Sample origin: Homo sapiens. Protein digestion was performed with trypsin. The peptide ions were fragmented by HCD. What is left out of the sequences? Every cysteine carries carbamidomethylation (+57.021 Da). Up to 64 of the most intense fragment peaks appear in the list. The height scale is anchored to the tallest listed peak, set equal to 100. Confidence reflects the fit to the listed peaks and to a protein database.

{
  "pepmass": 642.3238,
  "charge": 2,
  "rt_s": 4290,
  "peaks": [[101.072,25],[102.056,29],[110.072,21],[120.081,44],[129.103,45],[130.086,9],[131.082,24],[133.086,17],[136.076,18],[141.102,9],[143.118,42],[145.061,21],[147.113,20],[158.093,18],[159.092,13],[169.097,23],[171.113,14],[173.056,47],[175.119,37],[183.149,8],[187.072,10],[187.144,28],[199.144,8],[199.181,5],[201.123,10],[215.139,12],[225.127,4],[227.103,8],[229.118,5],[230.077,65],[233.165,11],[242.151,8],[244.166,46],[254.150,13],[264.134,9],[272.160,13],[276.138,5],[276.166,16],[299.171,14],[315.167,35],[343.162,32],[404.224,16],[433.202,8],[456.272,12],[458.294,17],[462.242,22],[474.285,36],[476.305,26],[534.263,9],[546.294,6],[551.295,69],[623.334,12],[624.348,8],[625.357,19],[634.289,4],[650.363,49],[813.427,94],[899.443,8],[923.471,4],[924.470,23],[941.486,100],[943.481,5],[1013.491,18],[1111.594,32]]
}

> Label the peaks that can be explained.
ion	m/z
imm(Q)	101.072
imm(E)	102.056
imm(F)	120.081
imm(Y)	136.076
GI-28 internal	143.118
a1	145.061
y1-17	158.093
GI internal	171.113
b1	173.056
y1	175.119
b2	230.077
IQ internal	242.151
y2	276.166
GIQ internal	299.171
a3	315.167
b3	343.162
y3	404.224
y7-18(2+)	462.242
y4-17	534.263
y4	551.295
b5	634.289
y5	650.363
y6	813.427
y7-18	923.471
y7	941.486
y9	1111.594

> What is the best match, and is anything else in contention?
[Carbamyl]-EGIQYVFQTR
Confidence in the match: high
Close rivals: n/a